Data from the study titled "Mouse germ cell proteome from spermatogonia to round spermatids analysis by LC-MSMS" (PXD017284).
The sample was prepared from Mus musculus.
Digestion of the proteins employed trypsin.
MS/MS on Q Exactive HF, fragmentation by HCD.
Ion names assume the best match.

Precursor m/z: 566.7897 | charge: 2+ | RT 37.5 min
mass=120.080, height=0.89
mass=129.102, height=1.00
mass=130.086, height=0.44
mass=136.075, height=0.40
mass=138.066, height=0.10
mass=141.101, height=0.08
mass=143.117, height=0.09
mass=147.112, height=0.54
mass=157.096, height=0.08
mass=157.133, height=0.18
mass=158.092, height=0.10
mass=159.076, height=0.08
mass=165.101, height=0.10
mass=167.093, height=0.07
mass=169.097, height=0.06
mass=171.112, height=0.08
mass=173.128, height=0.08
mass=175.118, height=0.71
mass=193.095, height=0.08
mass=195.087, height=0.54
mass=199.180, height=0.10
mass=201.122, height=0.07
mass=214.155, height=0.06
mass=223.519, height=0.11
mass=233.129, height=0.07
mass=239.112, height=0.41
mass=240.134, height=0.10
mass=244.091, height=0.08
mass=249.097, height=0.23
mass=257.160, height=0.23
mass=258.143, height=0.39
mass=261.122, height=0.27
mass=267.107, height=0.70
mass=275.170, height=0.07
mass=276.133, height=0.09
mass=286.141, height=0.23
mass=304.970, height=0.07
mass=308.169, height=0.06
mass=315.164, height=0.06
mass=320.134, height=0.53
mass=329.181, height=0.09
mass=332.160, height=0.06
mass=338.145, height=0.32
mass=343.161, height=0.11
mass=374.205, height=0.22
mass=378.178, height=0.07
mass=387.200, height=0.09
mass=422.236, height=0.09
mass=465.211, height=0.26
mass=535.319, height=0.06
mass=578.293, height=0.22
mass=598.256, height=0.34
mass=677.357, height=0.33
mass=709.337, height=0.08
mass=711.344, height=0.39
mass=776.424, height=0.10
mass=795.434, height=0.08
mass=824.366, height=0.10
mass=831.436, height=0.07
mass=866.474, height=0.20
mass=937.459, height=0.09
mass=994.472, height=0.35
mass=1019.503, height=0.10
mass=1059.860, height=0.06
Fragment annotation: y1 +K 147.112, y2 +Q 275.170, y3 +F 422.236, y4 +L 535.319, y6 +PY 795.434, y7 +A 866.474, b2 +HE 267.107, b3 +A 338.145, b5 +PY 598.256, b6 +L 711.344, y1-H2O 129.102, y1-NH3 130.086, y2-H2O 257.160, y2-NH3 258.143, b2-H2O 249.097, b3-H2O 320.134, a2 239.112, int AP-CO 141.101, int AP 169.097, int PY-CO 233.129, int PY 261.122, int FQ 276.133, int APY 332.160, int PYL 374.205, imm F 120.080, imm Y 136.075
Peptide candidates:
#1 HEAPYLFQK, 0.99
Mods: none | Chemical formula: C54H77N13O14 | Calculated mass: 1131.5713 Da | Intensity explained: 60% | Backbone bonds with an ion: 6 of 8 | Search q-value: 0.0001 | Protein's organism: Mus musculus | Measured neutral mass: 1131.565 Da | Order taken from the database: H1-E2, P4-Y5